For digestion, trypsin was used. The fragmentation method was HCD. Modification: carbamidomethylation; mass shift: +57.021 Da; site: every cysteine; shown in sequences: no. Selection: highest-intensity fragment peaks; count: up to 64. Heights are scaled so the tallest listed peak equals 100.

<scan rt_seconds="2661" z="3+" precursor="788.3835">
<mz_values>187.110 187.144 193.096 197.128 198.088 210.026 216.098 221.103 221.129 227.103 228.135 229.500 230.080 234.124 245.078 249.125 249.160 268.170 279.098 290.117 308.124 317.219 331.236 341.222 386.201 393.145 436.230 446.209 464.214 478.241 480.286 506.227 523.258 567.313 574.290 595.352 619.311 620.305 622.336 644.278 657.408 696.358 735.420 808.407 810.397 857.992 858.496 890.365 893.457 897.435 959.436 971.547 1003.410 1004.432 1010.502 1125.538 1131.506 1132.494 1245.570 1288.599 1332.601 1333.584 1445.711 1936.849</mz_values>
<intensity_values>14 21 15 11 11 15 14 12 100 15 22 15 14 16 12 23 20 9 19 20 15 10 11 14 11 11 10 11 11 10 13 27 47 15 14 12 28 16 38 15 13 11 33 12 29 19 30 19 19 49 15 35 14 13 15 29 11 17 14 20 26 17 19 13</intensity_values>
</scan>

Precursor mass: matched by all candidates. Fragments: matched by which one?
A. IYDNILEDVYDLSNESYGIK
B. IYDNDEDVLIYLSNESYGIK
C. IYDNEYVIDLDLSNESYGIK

A; IYDNILEDVYDLSNESYGIK. Looking at matched b and y ions, we get 11 for A, 9 for B and 9 for C.

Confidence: secure
Peaks accounted for: y(3) at 317.219, y(4) at 480.286, y(5) at 567.313, y(6) at 696.358, y(7) at 810.397, y(8) at 897.435, y(9) at 1010.502, y(10) at 1125.538, y(11) at 1288.599, b(4) at 506.227, b(5) at 619.311, b(8)-NH3 at 959.436, a(2) at 249.160, internal SYG at 308.124